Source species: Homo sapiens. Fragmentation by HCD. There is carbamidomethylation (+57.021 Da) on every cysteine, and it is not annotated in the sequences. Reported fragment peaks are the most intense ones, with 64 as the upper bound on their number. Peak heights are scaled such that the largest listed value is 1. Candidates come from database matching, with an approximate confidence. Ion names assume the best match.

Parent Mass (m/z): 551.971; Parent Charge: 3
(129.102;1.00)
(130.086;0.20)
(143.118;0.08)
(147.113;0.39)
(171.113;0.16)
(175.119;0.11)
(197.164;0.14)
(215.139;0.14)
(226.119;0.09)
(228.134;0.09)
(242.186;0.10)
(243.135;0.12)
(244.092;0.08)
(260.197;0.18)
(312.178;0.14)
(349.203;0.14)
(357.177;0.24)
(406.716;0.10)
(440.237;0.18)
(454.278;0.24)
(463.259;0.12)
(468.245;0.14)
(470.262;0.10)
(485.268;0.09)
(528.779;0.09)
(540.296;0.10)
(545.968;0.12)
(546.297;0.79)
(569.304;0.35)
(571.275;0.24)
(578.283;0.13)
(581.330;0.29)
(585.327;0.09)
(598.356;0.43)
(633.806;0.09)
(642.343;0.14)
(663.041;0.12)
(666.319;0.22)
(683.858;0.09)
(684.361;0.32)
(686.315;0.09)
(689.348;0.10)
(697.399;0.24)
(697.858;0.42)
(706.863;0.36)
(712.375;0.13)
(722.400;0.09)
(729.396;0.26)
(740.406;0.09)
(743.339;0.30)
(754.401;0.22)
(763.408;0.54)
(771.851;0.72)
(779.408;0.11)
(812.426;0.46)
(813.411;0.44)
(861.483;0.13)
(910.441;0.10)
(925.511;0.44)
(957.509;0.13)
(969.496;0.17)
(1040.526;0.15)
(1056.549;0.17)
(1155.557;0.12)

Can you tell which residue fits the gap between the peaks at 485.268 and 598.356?
The residue matching the gap of 113.088 is leucine or isoleucine (L/I), residue mass 113.084.

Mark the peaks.
* 129.102 = y(1)-H2O+
* 130.086 = y(1)-NH3+
* 147.113 = y(1)+
* 215.139 = internal-LE-CO
* 228.134 = internal-NL
* 242.186 = b(2)+
* 243.135 = internal-LE
* 244.092 = internal-EN
* 260.197 = y(2)+
* 349.203 = y(6)++
* 357.177 = internal-LEN
* 406.716 = y(7)++
* 454.278 = y(4)+
* 463.259 = y(8)++
* 468.245 = b(4)-NH3+
* 470.262 = internal-LENL
* 485.268 = b(4)+
* 528.779 = y(9)++
* 545.968 = p-H2O+++
* 546.297 = p-NH3+++
* 569.304 = y(5)+
* 581.330 = b(5)-NH3+
* 585.327 = y(10)++
* 598.356 = b(5)+
* 642.343 = y(11)++
* 689.348 = b(12)-NH3++
* 697.399 = y(6)+
* 697.858 = b(12)++
* 706.863 = y(12)++
* 712.375 = b(6)-NH3+
* 729.396 = b(6)+
* 754.401 = b(13)++
* 763.408 = y(13)++
* 812.426 = y(7)+
* 925.511 = y(8)+
* 957.509 = b(8)+
* 1056.549 = y(9)+

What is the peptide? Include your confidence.
1. KLENLMLDKDGHIK [99%]

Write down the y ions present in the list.
y1, y2, y4, y5, y6, y7, y8, y9, y10, y11, y12 and y13.

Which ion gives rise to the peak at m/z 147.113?
Assignment for m/z 147.113: y(1)+, i.e. the last residue (K), charge 1+.

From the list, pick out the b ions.
b2, b4, b5, b6, b8, b12 and b13.

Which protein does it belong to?
RAC-beta serine/threonine-protein kinase (AKT2, P31751), residues 277 to 290; it is shared, with other genes numbering 2.